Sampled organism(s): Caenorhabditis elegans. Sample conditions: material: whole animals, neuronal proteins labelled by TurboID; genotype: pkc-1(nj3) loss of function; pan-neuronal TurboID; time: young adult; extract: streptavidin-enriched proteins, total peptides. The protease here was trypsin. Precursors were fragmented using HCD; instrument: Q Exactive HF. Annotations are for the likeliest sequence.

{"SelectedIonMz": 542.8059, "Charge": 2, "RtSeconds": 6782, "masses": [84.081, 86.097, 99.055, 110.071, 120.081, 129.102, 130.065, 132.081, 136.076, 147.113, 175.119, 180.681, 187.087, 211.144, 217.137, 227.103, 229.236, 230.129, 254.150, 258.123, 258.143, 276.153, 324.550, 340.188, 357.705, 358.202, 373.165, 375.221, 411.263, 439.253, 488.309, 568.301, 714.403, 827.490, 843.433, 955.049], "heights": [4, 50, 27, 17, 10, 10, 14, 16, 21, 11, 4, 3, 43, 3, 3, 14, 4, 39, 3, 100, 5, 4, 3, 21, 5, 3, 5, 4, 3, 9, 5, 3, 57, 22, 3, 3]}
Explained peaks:
147.113 y1
276.153 y2
375.221 y3
488.309 y4
714.403 y6
357.705 y6^2
827.490 y7
258.123 b2
129.102 y1-H2O
258.143 y2-H2O
358.202 y3-NH3
230.129 a2
211.144 internal LP
227.103 internal PE
340.188 internal LPE
439.253 internal PELV
568.301 internal PELVE
84.081 imm(K-NH3)
86.097 imm(L/I)
Hits:
1) AWLPELVEK | 99%
Mods: none
Chemical formula: C52H81N11O14
Calculated monoisotopic mass: 1083.5964 Da
Mass error: +0.7 ppm
Bond coverage: 6 of 8
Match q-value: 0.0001
Protein: Probable methylmalonate-semialdehyde/malonate-semialdehyde dehydrogenase [acylating], mitochondrial (alh-8, P52713)
Residues: 321-329
Protein's organism: Caenorhabditis elegans
Measured neutral mass: 1083.597 Da
Order not fixed by the main ion series: A1-W2, P4-E5